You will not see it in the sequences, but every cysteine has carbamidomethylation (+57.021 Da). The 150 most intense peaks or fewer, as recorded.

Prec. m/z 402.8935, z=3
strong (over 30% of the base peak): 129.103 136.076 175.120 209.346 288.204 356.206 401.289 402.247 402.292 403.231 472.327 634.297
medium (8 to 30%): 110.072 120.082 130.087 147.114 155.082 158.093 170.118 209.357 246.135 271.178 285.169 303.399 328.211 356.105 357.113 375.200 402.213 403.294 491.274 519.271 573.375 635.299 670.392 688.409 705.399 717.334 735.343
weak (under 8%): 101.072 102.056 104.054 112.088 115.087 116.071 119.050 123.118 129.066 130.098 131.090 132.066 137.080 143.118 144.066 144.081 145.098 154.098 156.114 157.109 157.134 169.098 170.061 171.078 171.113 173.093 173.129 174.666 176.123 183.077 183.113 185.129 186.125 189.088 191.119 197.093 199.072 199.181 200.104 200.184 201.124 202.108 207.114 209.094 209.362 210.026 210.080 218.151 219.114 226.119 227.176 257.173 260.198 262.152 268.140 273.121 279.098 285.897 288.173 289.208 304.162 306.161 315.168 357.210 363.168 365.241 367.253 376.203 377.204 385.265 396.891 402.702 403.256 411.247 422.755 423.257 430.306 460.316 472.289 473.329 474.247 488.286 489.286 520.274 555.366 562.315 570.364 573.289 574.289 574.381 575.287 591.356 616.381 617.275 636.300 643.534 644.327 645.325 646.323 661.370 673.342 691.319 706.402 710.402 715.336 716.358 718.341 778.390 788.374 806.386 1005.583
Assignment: RQAYDTAILR
P(correct): 99%
Formula: C52H87N17O16; Share of listed intensity explained: 48%; Protein: Probable 2-oxoadipate dehydrogenase complex component E1 homolog (Oadh, Q9VA02); Species: Drosophila melanogaster; Precursor neutral mass: 1205.659 Da; Stretches of unproven order: R1-Q2
Fragment ions: 101.072 immonium Q, 112.088 immonium R-NH3, 136.076 immonium Y, 137.080 immonium Y 13C, 145.098 int TA-CO, 155.082 int TA-H2O, 157.109 y1-H2O, 157.134 int AI-CO, 158.093 y1-NH3, 173.093 int TA, 175.120 y1, 176.123 y1 13C, 185.129 int AI, 199.181 int IL-CO, 200.104 int QA, 227.176 int IL, 257.173 a2, 268.140 b2-NH3, 271.178 y2-NH3, 279.098 int YD, 285.169 b2, 288.204 y2, 289.208 y2 13C, 328.211 a3, 356.206 b3, 357.210 b3 13C, 363.168 int QAY, 396.891 p-H2O+++, 401.289 y3, 472.327 y4, 473.329 y4 13C, 491.274 a4, 519.271 b4, 520.274 b4 13C, 555.366 y5-H2O, 573.375 y5, 574.381 y5 13C, 617.275 b5-NH3, 634.297 b5, 635.299 b5 13C, 636.300 b5 13C2, 670.392 y6-H2O, 688.409 y6, 717.334 b6-H2O, 718.341 b6-H2O 13C, 735.343 b6, 778.390 a7, 788.374 b7-H2O, 806.386 b7

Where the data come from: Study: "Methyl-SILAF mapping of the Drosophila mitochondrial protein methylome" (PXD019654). Sample species: Drosophila melanogaster. Cleaved with trypsin. The data were collected using HCD fragmentation.